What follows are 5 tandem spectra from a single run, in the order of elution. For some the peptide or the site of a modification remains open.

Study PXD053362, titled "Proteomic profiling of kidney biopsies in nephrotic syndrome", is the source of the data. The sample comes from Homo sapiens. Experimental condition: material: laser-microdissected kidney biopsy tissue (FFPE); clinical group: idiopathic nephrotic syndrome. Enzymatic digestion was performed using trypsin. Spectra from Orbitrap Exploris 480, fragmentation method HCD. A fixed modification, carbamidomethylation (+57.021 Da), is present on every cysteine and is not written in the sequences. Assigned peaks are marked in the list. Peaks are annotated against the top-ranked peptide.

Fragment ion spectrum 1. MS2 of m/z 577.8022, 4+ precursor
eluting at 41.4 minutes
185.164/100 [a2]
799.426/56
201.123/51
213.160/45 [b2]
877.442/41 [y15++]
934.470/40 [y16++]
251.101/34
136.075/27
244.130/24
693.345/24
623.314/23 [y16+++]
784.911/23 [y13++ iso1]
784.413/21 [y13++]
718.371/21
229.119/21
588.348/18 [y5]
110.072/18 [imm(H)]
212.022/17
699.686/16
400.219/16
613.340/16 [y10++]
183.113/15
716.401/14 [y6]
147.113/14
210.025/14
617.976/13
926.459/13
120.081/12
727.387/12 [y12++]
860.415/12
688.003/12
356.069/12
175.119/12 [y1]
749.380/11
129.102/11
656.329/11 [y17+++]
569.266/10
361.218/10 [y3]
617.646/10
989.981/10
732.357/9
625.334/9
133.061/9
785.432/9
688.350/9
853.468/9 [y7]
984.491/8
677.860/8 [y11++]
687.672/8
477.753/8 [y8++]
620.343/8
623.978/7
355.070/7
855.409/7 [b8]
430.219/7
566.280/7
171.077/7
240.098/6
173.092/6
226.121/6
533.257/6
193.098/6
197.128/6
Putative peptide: LVEVNGENVEK(me)ETHQQVVSR - tentative; LVEVNGENVEKE(me)THQQVVSR - tentative; LVEVNGENVE(me)KETHQQVVSR - doubtful

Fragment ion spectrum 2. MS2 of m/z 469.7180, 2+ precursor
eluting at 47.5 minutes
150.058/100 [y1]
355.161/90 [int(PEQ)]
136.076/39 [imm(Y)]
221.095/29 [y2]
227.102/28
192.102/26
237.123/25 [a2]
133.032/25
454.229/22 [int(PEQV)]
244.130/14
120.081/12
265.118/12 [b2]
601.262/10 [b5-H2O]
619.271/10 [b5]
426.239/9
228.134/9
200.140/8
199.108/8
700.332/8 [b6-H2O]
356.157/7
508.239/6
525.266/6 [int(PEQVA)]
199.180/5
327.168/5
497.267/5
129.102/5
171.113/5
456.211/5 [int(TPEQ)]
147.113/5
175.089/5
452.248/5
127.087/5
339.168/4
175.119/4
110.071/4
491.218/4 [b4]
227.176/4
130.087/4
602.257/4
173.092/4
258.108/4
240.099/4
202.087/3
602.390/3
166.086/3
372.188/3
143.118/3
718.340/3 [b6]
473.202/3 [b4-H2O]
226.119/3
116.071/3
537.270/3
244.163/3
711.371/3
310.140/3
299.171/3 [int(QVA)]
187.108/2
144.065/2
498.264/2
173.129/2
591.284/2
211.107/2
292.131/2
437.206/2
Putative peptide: YTPEQVAM - confident

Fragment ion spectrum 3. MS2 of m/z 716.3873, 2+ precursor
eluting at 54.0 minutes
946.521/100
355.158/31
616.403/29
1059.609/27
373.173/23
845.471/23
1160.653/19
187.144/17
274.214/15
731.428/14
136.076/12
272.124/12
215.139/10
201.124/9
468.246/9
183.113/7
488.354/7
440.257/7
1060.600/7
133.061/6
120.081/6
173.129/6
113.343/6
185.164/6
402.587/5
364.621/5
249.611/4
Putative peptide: unknown

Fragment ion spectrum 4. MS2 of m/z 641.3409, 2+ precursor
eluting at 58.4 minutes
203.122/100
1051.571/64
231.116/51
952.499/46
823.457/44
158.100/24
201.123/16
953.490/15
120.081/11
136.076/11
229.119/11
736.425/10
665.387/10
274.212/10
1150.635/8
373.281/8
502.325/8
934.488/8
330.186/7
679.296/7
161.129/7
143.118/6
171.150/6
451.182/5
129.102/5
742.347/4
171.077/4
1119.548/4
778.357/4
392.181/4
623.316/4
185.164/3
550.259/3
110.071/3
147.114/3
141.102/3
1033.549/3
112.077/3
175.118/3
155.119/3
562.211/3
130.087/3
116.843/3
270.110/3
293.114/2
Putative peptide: no peptide assigned

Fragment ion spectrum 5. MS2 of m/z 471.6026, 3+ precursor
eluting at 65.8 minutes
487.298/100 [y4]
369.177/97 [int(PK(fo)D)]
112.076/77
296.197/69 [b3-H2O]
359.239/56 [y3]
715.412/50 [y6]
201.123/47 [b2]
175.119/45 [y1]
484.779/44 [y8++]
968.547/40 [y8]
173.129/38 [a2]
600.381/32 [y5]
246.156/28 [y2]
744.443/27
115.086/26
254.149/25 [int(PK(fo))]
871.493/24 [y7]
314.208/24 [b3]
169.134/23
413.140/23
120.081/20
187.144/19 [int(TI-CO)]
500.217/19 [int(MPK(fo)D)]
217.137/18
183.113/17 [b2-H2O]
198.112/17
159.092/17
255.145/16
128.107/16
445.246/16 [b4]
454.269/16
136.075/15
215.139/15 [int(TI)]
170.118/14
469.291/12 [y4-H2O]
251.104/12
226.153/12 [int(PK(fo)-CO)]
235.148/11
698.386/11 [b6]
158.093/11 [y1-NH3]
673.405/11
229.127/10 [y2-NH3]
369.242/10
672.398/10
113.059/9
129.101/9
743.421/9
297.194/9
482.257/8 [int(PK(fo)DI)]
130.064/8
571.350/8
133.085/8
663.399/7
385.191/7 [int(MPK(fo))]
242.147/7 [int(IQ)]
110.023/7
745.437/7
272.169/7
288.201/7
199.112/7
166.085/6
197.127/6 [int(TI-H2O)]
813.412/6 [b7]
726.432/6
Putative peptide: VTIMPK(fo)DIQLAR - fairly confident